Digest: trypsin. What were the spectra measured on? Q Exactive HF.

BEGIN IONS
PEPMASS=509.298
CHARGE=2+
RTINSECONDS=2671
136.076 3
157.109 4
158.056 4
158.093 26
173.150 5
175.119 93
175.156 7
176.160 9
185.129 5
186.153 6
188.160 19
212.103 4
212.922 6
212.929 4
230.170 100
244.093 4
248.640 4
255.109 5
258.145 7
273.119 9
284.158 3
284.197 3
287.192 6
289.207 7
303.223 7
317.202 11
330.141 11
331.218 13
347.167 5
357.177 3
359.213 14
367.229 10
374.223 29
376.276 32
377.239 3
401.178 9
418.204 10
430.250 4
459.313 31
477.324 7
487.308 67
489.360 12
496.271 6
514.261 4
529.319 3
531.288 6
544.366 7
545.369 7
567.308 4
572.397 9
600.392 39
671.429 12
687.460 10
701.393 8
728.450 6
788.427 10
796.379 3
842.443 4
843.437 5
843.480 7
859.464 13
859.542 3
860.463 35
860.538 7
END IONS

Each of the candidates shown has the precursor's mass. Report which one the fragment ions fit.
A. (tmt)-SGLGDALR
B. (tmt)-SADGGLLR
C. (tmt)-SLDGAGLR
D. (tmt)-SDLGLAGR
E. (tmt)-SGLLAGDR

Option E: (tmt)-SGLLAGDR.

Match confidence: near certain
Fragment ions: 175.119 [y1], 347.167 [y3], 418.204 [y4], 531.288 [y5], 701.393 [y7], 317.202 [b1], 374.223 [b2], 487.308 [b3], 600.392 [b4], 671.429 [b5], 728.450 [b6], 843.480 [b7], 157.109 [y1-H2O], 158.093 [y1-NH3], 273.119 [y2-NH3], 330.141 [y3-NH3], 401.178 [y4-NH3], 514.261 [y5-NH3], 289.207 [a1], 459.313 [a3], 572.397 [a4], 185.129 [int. LA], 244.093 [int. AGD], 284.197 [int. GLL], 357.177 [int. LAGD], 230.170 [cleaved tag]